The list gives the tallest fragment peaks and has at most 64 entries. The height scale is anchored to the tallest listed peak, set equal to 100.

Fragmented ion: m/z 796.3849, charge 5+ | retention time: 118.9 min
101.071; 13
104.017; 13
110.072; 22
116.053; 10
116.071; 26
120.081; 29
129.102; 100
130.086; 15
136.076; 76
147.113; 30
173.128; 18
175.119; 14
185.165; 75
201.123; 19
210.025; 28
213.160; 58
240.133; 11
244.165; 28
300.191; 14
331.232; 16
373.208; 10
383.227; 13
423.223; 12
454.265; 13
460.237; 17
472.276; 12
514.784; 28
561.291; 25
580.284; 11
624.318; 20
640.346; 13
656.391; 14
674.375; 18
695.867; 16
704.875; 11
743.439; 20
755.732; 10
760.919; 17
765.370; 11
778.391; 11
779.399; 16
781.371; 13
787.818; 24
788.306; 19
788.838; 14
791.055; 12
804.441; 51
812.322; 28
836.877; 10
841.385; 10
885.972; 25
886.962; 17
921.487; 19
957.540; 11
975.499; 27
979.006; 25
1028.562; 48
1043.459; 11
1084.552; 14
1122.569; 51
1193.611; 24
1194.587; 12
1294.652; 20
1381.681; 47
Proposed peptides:
1. [Acetyl]-YSLWVYQC[Carbamidomethyl]NSLEQAQAIC[Carbamidomethyl]KVLSTAFDSVLTSEKP - fairly high, 90%
Calculated monoisotopic mass: 3976.9227 Da; Mass error: -8.7 ppm; Backbone bonds with an ion: 12 of 33; Species: Homo sapiens; Neutral mass: 3976.888 Da; Order taken from the database: Y1-Q13, A14-L21, D26-V28
Explained peaks:
136.076	Y immonium
1122.569	y10+
1381.681	y13+
120.081	F immonium
244.165	y2+
975.499	y9+
116.071	y1+
561.291	y5+
1193.611	y11+
1294.652	y12+
674.375	y6+
460.237	y4+
300.191	int. VLS
101.071	Q immonium
755.732	y21+++
373.208	y3+

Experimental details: The sample comes from Homo sapiens. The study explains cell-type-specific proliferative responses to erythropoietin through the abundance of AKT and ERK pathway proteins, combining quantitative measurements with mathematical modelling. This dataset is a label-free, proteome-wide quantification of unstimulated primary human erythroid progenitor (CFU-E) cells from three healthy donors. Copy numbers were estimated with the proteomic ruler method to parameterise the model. Sample conditions: strain: primary erythroid progenitor (CFU-E) cells; material: whole cell lysate; clinical group: healthy donor; treatment: unstimulated, growth factor deprived; method: label-free LC-MS/MS, Q Exactive. Note that fragmentation was by HCD.